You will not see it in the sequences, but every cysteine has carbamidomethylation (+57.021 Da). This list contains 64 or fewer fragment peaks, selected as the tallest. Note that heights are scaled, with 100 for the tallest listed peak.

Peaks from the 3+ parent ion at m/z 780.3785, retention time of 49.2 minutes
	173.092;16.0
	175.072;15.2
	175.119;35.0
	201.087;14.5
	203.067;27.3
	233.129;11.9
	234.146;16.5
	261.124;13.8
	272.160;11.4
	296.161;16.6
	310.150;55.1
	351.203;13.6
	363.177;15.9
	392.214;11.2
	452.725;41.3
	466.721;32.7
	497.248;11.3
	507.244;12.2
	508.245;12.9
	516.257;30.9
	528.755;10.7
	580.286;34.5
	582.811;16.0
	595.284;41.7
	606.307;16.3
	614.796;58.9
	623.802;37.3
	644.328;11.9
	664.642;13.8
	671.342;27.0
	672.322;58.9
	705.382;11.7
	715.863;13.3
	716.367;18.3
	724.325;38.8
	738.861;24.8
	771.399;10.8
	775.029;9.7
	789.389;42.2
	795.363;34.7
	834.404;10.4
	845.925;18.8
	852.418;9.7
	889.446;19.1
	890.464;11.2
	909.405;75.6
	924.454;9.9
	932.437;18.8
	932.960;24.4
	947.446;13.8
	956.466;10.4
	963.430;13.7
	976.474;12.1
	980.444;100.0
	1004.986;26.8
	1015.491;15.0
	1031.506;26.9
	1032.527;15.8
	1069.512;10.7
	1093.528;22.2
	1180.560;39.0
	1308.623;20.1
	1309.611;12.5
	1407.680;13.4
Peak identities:
* 175.119 = y(1) +R
* 595.284 = y(5)
* 724.325 = y(6) +E
* 795.363 = y(7) +A
* 909.405 = y(8) +N
* 980.444 = y(9) +A
* 1093.528 = y(10) +L
* 1180.560 = y(11) +S
* 1308.623 = y(12) +Q
* 1407.680 = y(13) +V
* 834.404 = y(15) 2+ +PY
* 1015.491 = y(18) 2+ +PQH
* 173.092 = b(2) +TA
* 310.150 = b(3) +H
* 672.322 = b(6) +PQH
* 932.437 = b(8) +PY
* 466.721 = b(8) 2+
* 1031.506 = b(9) +V
* 516.257 = b(9) 2+
* 580.286 = b(10) 2+ +Q
* 623.802 = b(11) 2+ +S
* 715.863 = b(13) 2+ +LA
* 614.796 = b(11)-H2O 2+
* 671.342 = b(12)-H2O 2+
* 644.328 = a(6)
* 201.087 = int(AE)
* 233.129 = int(PY-CO)
* 261.124 = int(PY)
* 272.160 = int(SLA)
* 363.177 = int(HPQ)
* 497.248 = int(HPYV)
* 716.367 = b(13) 2+ M+1
Candidates, best first:
  TAHPQHPYVQSLANAESAFDR [99%]
Modifications: none
Molecular formula: C102H151N31O33
Calculated mass: 2338.1091 Da
Precursor mass error: +2.0 ppm
Matched intensity: 64%
From protein: Coatomer subunit epsilon (CPC22, D7FXM7)
Precursor neutral mass: 2338.114 Da
Order taken from the database: T1-A2, P4-H6, P7-Y8, S17-D20

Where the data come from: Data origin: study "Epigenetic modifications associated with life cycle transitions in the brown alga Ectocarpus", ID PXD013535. Sample: Ectocarpus siliculosus. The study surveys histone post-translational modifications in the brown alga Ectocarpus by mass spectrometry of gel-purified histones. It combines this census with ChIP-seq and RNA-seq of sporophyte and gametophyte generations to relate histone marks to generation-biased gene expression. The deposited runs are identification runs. The digest was prepared with trypsin. Mass spectrometer Q Exactive HF-X, fragmentation HCD.